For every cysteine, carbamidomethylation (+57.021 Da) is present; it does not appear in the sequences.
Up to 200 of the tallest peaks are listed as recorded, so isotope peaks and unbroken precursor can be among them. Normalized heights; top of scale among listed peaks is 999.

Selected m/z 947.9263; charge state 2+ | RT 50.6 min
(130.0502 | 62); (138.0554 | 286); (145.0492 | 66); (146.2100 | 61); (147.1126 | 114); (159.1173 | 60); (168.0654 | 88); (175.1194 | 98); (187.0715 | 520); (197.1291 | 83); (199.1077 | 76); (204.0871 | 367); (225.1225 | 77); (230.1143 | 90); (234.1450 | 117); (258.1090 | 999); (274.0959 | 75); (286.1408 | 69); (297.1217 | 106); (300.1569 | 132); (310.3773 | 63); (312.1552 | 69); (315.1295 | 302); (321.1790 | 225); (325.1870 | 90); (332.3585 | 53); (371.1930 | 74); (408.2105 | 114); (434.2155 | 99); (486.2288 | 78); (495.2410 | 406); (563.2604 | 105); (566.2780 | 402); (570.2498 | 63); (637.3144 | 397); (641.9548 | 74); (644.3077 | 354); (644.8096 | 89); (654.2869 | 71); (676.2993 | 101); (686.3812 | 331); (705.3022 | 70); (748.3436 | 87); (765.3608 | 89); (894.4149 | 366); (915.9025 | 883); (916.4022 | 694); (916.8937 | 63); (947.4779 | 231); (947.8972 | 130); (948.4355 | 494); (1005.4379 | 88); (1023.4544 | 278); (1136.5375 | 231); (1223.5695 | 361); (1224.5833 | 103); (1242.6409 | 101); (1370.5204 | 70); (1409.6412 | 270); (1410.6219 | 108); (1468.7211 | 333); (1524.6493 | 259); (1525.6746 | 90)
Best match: AGELDGESLEEQAASSSSK
Conf.: 99%
Molecular formula: C75H123N21O36 | Calculated mass: 1893.8440 Da | Precursor mass error: -3.1 ppm | Matched intensity: 46% | Bond coverage: 14 of 18 | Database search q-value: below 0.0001 | Species: Felis catus | Observed mass: 1893.838 Da | Stretches of unproven order: A1-E3, G6-E7, E11-Q12
Fragment matches: 147.11 is y1, 187.07 is GE internal, 230.11 is a3, 234.15 is y2, 258.11 is b3, 286.14 is LDG internal, 300.16 is GEL internal, 321.18 is y3, 371.19 is b4, 408.21 is y4, 495.24 is y5, 566.28 is y6, 637.31 is y7, 748.34 is y8-17, 894.41 is y9, 1005.44 is y10-18, 1023.45 is y10, 1136.54 is y11, 1223.57 is y12, 1224.58 is y12+i, 1409.64 is y14, 1524.65 is y15

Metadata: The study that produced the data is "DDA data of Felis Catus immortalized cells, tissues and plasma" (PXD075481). Biological source: Felis catus. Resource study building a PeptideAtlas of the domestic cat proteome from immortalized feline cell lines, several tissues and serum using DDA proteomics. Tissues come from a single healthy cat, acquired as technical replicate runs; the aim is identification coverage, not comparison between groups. Sample details: material: brain tissue; health: healthy. Enzyme: trypsin. For these measurements the instrument was Q Exactive HF and fragmentation was done by HCD.